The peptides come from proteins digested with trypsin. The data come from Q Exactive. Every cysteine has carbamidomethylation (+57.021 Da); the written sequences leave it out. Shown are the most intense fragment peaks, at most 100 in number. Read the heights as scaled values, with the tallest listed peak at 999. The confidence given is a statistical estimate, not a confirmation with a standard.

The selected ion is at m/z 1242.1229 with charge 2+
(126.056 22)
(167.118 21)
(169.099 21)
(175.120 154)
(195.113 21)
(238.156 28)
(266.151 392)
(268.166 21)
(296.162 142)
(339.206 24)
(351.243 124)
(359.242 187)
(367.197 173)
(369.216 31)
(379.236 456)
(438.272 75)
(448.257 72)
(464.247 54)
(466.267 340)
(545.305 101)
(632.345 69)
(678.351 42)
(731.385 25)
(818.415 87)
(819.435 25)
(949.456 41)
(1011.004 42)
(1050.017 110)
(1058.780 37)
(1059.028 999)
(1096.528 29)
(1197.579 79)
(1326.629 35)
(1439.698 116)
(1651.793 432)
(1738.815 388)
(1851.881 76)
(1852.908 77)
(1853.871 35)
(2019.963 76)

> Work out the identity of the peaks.
167.12 = internal-PP-CO; 169.10 = internal-AP; 175.12 = y1; 195.11 = internal-PP; 266.15 = internal-APP; 268.17 = a3; 296.16 = b3; 339.21 = a4; 359.24 = y3; 367.20 = b4; 369.22 = internal-PALS; 379.24 = internal-LAPP; 464.25 = b5; 466.27 = internal-PPALS; 545.31 = y5; 632.35 = b7; 731.39 = y6; 818.42 = y7; 949.46 = y8; 1050.02 = y19-H2O++; 1059.03 = y19++; 1096.53 = y9; 1197.58 = y10; 1326.63 = y11; 1439.70 = y12; 1651.79 = y14; 1738.82 = y15; 1851.88 = y16; 2019.96 = y18

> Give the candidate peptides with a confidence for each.
(pyro)-QALAPPALSPDLETFMSWADAIR
Confidence in the match: very high, 99%

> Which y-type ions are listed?
y1, y3, y5, y6, y7, y8, y9, y10, y11, y12, y14, y15, y16, y18 and y19.

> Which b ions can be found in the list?
b3, b4, b5 and b7.

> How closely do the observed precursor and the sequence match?
The calculated m/z comes out at 1242.1174, for an error of +4.4 ppm.